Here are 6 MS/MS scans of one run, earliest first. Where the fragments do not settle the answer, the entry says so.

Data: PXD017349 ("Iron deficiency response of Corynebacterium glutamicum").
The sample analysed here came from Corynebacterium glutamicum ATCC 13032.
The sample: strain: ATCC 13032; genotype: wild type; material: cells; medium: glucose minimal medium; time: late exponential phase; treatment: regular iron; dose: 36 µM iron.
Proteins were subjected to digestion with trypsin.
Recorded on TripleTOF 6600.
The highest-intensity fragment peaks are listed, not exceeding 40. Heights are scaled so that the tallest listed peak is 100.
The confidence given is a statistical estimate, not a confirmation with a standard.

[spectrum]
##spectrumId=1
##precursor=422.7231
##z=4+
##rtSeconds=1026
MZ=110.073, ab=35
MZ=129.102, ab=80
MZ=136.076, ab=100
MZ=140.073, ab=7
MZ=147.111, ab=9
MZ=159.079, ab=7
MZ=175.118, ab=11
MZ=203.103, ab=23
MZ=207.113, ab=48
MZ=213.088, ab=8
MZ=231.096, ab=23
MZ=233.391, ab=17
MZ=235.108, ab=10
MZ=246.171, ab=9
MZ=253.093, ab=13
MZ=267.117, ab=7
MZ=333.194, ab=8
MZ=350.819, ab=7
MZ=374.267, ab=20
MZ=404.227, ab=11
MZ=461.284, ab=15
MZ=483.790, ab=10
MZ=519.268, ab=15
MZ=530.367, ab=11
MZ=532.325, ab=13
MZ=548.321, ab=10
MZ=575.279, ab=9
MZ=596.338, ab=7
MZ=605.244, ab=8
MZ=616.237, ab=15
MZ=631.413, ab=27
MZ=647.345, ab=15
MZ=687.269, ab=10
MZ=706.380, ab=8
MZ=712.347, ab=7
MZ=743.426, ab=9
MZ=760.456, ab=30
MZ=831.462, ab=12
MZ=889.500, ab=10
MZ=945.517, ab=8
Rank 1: LKAYDHEAIDASARK
Certainty: 0.90
Runners-up: none found
Fragment assignments: y1 = 147.111; y4 = 461.284; y5 = 532.325; y6 = 647.345; y8 = 831.462; y1-H2O = 129.102; immonium H = 110.073; immonium Y = 136.076

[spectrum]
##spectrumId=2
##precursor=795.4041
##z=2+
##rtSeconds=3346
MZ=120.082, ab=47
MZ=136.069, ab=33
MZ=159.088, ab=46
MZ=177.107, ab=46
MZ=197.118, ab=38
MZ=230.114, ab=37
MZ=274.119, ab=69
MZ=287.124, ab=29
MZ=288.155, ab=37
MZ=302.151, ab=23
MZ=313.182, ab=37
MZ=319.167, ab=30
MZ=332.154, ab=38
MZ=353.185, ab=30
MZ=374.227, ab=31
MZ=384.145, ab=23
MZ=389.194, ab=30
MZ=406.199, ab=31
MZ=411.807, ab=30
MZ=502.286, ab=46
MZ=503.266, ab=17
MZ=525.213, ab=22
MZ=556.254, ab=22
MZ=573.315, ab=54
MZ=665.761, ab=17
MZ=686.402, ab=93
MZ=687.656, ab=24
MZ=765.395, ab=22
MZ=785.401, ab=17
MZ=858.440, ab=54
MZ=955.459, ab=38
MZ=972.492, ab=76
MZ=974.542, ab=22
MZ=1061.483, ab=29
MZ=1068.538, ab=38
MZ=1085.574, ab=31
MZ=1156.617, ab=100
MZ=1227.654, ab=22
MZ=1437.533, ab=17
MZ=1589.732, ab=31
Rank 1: GFSAAAINGDIAQAQR
Certainty: 0.90
Runners-up: none found
Fragment assignments: y5 = 573.315; y6 = 686.402; y9 = 972.492; y10 = 1085.574; y11 = 1156.617; y12 = 1227.654; y9-NH3 = 955.459; b3-H2O = 274.119; internal SAA = 230.114; immonium F = 120.082

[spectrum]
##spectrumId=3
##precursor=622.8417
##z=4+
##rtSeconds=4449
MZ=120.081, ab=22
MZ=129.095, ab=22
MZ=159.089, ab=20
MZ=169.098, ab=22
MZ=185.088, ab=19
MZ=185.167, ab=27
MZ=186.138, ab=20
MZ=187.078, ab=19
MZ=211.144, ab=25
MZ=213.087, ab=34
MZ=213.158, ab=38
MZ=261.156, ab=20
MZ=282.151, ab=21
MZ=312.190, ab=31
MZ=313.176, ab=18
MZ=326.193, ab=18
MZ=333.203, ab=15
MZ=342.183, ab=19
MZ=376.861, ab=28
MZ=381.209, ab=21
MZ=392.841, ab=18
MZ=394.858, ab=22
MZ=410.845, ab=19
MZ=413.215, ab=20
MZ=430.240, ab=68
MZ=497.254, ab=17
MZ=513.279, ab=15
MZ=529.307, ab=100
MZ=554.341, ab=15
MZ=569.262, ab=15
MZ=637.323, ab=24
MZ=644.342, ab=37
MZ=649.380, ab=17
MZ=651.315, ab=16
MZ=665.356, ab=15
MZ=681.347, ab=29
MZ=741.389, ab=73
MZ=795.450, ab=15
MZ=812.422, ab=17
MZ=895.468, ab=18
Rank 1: VLVVGNPANTNALIASAAAPDVPASR
Certainty: 0.60
Runners-up: none found
Fragment assignments: y4 = 430.240; y5 = 529.307; y6 = 644.342; y7 = 741.389; y8 = 812.422; b2 = 213.158; y4-NH3 = 413.215; a2 = 185.167; internal PANTNA = 569.262

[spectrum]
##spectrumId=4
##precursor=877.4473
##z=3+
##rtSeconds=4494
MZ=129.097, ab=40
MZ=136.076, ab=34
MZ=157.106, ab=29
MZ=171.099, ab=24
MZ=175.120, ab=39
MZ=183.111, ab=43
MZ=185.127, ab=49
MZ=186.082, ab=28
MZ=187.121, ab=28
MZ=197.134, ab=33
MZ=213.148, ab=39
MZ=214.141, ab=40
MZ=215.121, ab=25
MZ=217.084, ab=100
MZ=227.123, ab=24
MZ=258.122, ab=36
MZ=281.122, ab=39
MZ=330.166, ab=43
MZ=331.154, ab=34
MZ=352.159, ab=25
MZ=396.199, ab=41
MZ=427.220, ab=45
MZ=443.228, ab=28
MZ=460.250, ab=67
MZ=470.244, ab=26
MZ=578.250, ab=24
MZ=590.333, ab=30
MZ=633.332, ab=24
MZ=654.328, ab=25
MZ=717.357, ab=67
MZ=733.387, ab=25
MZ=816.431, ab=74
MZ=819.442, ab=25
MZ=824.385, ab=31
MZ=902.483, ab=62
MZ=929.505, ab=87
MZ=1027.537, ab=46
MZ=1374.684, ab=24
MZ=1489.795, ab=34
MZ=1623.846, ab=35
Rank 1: SEILAGQVEVDPSNYVLVQEPSTR
Certainty: 0.90
Runners-up: none found
Fragment assignments: y1 = 175.120; y4 = 460.250; y6 = 717.357; y7 = 816.431; y8 = 929.505; y13 = 1489.795; b2 = 217.084; b3 = 330.166; y4-NH3 = 443.228; y12-H2O = 1374.684; immonium Y = 136.076

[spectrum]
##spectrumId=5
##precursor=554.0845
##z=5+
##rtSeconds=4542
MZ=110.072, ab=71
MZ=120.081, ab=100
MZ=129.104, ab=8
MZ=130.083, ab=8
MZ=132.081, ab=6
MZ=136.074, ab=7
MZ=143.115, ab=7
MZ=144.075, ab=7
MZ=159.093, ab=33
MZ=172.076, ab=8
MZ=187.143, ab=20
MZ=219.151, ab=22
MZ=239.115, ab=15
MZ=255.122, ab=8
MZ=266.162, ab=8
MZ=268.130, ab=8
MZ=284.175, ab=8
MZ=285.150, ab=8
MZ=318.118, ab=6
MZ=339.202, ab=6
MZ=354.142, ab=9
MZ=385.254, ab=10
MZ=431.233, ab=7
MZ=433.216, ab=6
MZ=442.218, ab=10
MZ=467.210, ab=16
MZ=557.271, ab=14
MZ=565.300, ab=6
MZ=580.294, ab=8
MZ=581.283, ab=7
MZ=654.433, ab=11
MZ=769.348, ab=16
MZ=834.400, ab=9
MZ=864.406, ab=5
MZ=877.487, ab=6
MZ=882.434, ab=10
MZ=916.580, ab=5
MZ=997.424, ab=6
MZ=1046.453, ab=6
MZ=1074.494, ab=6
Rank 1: FVNGLWLDTHIIPDDRAVDGTFHK
Certainty: 0.60
Runners-up: none found
Fragment assignments: y2 = 284.175; y3 = 431.233; y1-H2O = 129.104; y2-H2O = 266.162; a2 = 219.151; internal TH = 239.115; internal DTH = 354.142; immonium H = 110.072; immonium F = 120.081; immonium W = 159.093

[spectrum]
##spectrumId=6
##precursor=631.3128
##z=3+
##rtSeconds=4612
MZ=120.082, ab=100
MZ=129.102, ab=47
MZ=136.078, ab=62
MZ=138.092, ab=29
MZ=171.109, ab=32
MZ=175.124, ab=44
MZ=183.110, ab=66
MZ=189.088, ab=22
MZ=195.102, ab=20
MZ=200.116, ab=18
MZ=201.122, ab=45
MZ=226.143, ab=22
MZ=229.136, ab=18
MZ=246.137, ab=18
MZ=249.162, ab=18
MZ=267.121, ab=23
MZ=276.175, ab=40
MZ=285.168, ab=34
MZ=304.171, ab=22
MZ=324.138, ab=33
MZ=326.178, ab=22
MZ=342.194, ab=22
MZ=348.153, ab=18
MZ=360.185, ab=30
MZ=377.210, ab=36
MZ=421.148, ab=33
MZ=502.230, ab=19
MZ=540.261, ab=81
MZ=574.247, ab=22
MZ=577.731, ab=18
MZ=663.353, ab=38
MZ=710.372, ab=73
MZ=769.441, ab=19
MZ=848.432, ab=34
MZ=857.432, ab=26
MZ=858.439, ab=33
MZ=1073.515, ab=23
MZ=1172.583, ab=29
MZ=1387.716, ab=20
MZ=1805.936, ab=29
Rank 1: EVDTFKVTDFGLYMAR
Certainty: 0.90
Runners-up: none found
Fragment assignments: y4 = 540.261; y6 = 710.372; y7 = 857.432; y9 = 1073.515; y10 = 1172.583; b5-H2O = 574.247; a2 = 201.122; immonium F = 120.082; immonium Y = 136.078